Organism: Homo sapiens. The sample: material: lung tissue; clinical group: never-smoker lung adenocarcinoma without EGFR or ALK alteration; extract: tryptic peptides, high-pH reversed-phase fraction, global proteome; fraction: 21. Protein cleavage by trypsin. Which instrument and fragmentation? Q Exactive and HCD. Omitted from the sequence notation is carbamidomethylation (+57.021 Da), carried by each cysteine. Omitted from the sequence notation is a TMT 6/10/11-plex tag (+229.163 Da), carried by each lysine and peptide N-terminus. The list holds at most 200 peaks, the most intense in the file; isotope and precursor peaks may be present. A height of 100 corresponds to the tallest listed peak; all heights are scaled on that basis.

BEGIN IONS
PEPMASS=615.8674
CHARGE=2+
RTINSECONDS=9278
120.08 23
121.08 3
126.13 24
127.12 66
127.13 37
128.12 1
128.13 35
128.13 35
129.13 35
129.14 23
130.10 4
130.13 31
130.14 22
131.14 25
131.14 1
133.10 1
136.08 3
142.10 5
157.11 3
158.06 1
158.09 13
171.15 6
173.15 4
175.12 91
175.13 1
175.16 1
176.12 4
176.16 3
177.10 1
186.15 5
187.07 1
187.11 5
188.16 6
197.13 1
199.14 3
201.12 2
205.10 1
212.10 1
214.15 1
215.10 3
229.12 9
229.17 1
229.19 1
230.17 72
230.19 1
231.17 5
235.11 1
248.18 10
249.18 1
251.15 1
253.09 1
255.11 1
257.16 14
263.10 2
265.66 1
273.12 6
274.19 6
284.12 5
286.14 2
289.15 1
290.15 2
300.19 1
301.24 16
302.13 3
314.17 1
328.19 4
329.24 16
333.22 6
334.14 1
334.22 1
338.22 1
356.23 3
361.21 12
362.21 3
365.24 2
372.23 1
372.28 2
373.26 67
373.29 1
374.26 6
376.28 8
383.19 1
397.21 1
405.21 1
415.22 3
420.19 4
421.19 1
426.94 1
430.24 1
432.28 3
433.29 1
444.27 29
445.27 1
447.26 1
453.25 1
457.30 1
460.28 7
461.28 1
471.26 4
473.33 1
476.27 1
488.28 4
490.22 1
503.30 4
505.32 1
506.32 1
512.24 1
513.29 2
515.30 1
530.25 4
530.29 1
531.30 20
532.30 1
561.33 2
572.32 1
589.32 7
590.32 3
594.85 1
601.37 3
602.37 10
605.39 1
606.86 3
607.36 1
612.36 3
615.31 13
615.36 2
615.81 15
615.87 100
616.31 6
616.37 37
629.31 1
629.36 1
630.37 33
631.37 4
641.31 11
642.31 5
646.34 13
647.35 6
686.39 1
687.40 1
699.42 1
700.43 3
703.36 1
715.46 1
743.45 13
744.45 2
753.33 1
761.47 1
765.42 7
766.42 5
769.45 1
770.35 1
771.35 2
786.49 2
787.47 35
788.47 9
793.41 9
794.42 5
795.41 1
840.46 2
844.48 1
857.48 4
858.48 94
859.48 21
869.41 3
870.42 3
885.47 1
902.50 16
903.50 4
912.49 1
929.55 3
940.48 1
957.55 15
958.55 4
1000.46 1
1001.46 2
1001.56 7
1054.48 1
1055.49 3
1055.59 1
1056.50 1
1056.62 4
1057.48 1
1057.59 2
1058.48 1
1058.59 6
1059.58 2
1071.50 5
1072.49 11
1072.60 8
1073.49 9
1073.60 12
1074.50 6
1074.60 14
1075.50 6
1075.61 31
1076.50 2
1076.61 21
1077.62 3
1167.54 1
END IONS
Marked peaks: y1 +R at 175.12 | y2 +V at 274.19 | y3 +V at 373.26 | y4 +D at 488.28 | y5 +L at 601.37 | y6 +V at 700.43 | y7 +S at 787.47 | y8 +D at 902.50 | b1 +V at 329.24 | b2 +D at 444.27 | b3 +S at 531.30 | b4 +V at 630.37 | b5 +L at 743.45 | b6 +D at 858.48 | b7 +V at 957.55 | b8 +V at 1056.62 | y1-H2O at 157.11 | y1-NH3 at 158.09 | y2-NH3 at 257.16 | y3-NH3 at 356.23 | y4-NH3 at 471.26 | y7-H2O at 769.45 | y8-NH3 at 885.47 | b3-H2O at 513.29 | b4-H2O at 612.36 | b6-H2O at 840.46 | a1 at 301.24 | a3 at 503.30 | a4 at 602.37 | a5 at 715.46 | a7 at 929.55 | precursor-H2O^2 at 606.86 | precursor^2 at 615.87 | internal-VV-CO at 171.15 | internal-SV at 187.11 | internal-VV at 199.14 | internal-LD-CO at 201.12 | internal-DV at 215.10 | internal-LD at 229.12 | internal-DSV-H2O at 284.12 | internal-SVL at 300.19 | internal-DSV at 302.13 | internal-DVV at 314.17 | internal-VLD at 328.19 | internal-DSVL at 415.22 | tag ion at 230.17 | reporter ion at 126.13 | reporter ion at 127.12 | reporter ion at 127.13 | reporter ion at 128.12 | reporter ion at 128.13 | reporter ion at 128.13 | reporter ion at 129.13 | reporter ion at 129.14 | reporter ion at 130.13 | reporter ion at 130.14 | reporter ion at 131.14 | reporter ion at 131.14 | y1+i at 176.12 | tag ion+i at 231.17 | y3+i at 374.26 | b2+i at 445.27 | b3+i at 532.30 | precursor-H2O^2+i at 607.36 | precursor^2+i at 616.37 | b4+i at 631.37 | b5+i at 744.45 | y7+i at 788.47 | b6+i at 859.48 | y8+i at 903.50 | b7+i at 958.55
Call: VDSVLDVVR, almost certain
Chemical formula: C51[13C]4H96N13[15N]O17; Theoretical neutral mass: 1229.7182 Da; Precursor error: +1.6 ppm; Explained intensity: 72%; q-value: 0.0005; Neutral mass: 1229.720 Da; Residues whose order the peaks leave open: none